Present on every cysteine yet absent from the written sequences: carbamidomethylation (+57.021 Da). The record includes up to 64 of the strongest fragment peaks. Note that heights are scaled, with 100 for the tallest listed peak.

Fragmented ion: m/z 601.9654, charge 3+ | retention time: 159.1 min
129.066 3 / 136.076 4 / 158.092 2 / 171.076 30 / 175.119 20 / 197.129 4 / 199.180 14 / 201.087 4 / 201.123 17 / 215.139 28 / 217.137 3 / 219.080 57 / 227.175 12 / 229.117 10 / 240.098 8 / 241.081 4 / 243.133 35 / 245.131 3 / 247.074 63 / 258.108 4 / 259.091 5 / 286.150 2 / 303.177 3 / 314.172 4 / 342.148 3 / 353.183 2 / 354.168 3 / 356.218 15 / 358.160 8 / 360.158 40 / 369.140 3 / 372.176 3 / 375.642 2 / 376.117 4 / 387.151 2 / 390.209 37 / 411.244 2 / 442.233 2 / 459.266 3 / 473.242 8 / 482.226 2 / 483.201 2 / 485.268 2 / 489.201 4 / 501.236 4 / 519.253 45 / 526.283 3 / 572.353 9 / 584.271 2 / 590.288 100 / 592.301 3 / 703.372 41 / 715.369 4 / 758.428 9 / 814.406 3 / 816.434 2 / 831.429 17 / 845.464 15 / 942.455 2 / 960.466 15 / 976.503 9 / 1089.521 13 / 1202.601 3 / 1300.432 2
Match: DMLLELEEQLAESQR
ID confidence: 0.99
Calculated mass: 1802.8720 Da
Precursor error: +1.3 ppm
Explained intensity: 80%
Protein: Leucine-rich repeat flightless-interacting protein 1 (Lrrfip1, Q3UZ39)
Protein positions: 141-155
Stretches of unproven order: D1-M2
Assignments:
175.119	y1
303.177	y2
390.209	y3
519.253	y4
590.288	y5
703.372	y6
831.429	y7
960.466	y8
1089.521	y9
1202.601	y10
247.074	b2
360.158	b3
473.242	b4
715.369	b6
158.092	y1-NH3
286.150	y2-NH3
501.236	y4-H2O
814.406	y7-NH3
942.455	y8-H2O
342.148	b3-H2O
584.271	b5-H2O
219.080	a2
199.180	int. LL-CO
201.087	int. AE
215.139	int. LE-CO
217.137	int. ML-CO
227.175	int. LL
240.098	int. EQ-H2O
241.081	int. EE-H2O
243.133	int. LE
245.131	int. ML
258.108	int. EQ
259.091	int. EE
314.172	int. LAE
354.168	int. ELE-H2O
356.218	int. LLE
369.140	int. EEQ-H2O
372.176	int. ELE
387.151	int. EEQ

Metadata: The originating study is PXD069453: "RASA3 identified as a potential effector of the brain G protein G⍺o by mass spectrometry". Origin (species): Mus musculus. Conditions of this sample: material: whole brain lysate immunoprecipitate; treatment: control IgG IP; extract: gel plug in-gel tryptic digest. Enzyme used for proteolysis: trypsin. The peptide ions were fragmented by HCD; the mass spectrometer was Q Exactive Plus.